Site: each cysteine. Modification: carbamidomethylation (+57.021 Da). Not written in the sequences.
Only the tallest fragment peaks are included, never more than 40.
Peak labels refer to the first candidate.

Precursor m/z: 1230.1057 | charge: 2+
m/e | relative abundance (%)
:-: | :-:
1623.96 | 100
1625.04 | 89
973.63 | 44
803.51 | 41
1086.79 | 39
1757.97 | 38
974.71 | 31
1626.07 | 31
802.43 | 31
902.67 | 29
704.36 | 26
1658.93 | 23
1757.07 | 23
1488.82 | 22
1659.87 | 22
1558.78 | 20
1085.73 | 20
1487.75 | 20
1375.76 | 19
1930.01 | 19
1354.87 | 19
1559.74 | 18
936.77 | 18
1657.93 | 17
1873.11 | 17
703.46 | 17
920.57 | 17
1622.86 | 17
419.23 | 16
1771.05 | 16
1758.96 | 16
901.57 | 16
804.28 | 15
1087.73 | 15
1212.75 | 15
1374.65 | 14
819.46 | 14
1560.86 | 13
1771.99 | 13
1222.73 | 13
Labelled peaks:
703.46,y6+
802.43,y7+
819.46,b8-H2O+
901.57,y8+
1085.73,y10+
1222.73,y11+
1374.65,b13+
1487.75,b14+
1488.82,b14+ 13C
1558.78,b15+
1559.74,b15+ 13C
1622.86,y15+
1657.93,b16+
1757.07,b17+
Peptide matches: {"GQSSNDTFPTAMHIAVVTAINER": "fairly high"}
Calculated mass: 2458.1911 Da
Mass error: +2.3 ppm
Matched intensity: 26%
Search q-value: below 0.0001
Source protein: Fumarate hydratase class II (fumC, U1FE75)
Position in protein: 139-161
Taxon: Cutibacterium granulosum
Stretches of unproven order: G1-F8, P9-M12, T18-R23

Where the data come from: Source organism: Cutibacterium granulosum DSM 20700. Protein digestion was performed with trypsin. Peptides were fragmented with CID and the spectra were recorded on Orbitrap Fusion Lumos. MS2 resolution: low (0.5 m/z tolerance).